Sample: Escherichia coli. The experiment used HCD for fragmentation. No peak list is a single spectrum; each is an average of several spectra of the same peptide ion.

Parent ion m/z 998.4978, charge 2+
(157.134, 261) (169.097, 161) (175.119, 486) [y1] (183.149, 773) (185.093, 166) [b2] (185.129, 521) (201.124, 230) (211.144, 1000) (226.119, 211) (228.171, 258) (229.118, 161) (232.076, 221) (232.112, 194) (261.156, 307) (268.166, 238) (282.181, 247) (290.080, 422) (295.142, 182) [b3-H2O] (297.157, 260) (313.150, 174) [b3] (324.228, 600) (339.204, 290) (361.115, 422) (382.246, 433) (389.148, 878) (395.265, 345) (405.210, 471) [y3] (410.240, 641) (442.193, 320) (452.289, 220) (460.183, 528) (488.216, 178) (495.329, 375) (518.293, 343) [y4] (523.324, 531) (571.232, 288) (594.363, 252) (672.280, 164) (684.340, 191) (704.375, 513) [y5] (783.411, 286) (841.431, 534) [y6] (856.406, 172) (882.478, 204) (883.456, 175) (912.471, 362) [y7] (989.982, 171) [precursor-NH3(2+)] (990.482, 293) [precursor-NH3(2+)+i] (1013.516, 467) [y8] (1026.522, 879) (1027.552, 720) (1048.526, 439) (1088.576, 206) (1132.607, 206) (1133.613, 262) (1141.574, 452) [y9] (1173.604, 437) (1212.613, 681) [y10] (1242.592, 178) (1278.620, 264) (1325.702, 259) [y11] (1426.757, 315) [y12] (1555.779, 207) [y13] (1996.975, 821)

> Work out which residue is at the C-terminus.
Residue: arginine (R).

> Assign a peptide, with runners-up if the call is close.
PSQQETLAQTAHWITER
Confidence: confident, 99%